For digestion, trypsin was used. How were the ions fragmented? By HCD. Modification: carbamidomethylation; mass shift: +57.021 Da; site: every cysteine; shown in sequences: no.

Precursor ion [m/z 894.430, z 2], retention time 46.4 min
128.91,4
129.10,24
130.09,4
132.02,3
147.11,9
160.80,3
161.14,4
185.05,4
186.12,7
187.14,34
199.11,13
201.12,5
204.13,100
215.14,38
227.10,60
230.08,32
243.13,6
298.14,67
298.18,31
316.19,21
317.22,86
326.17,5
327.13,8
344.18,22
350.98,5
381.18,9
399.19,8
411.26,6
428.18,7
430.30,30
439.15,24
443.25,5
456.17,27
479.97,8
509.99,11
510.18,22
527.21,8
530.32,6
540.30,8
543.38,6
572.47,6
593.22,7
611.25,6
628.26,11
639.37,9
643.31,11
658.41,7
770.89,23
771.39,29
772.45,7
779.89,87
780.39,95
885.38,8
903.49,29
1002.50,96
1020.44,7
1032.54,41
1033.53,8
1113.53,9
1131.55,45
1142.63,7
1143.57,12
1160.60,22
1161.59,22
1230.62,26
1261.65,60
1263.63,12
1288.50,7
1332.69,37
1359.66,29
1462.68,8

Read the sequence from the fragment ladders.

From precursor m/z 894.430 and charge 2+, the neutral mass comes to 1786.845 Da.

Take water plus a proton (19.018) as the start and read the y series from the C-terminus:
y1 147.11: +128.09 = K
y2 204.13: +57.02 = G
y3 317.22: +113.09 = L/I
y4 430.30: +113.08 = L/I
y5 543.38: +113.08 = L/I
y6 658.41: +115.03 = D
y7 772.45: +114.04 = N
y8 903.49: +131.04 = M
y9 1032.54: +129.05 = possibly E
y10 1160.60: +128.06 = Q
y11 1261.65: +101.05 = T
y12 1332.69: +71.04 = A
Gap between the last y ion and the whole peptide (MH+): 455.16 = a stretch that the mass alone does not identify

Take a proton (1.007) as the start and read the b series from the N-terminus:
b2 230.08: +229.07 = possibly D + N
b3 327.13: +97.05 = P
b4 456.17: +129.04 = E
b5 527.21: +71.04 = A
b6 628.26: +101.05 = T

So far the sequence reads [229.07 Da]PEATQ[129.05 Da]MNDLLLGK, with masses in place of the unread parts. Each L may be isoleucine.

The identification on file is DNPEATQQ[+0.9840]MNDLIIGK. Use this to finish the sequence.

DN accounts for the 229.07 gap (calc. 229.070).
Q[+0.9840] accounts for the 129.05 gap (calc. 129.043).
Peptide mass: 1786.841 Da (calculated).

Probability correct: 98%
Ions assigned: 129.10: y1-H2O, 130.09: y1-NH3, 147.11: y1, 186.12: y2-H2O, 199.11: int(PE-CO), 204.13: y2, 227.10: int(PE), 230.08: b2, 298.14: int(PEA), 317.22: y3, 327.13: b3, 399.19: int(PEAT), 428.18: a4, 430.30: y4, 439.15: b4-NH3, 443.25: y8-H2O++, 456.17: b4, 510.18: b5-NH3, 527.21: b5, 543.38: y5, 628.26: b6, 658.41: y6, 770.89: y14-H2O++, 771.39: y14-H2O++ isotope, 772.45: y7, 779.89: y14++, 780.39: y14++ isotope, 903.49: y8, 1032.54: y9, 1143.57: y10-NH3, 1160.60: y10, 1261.65: y11, 1332.69: y12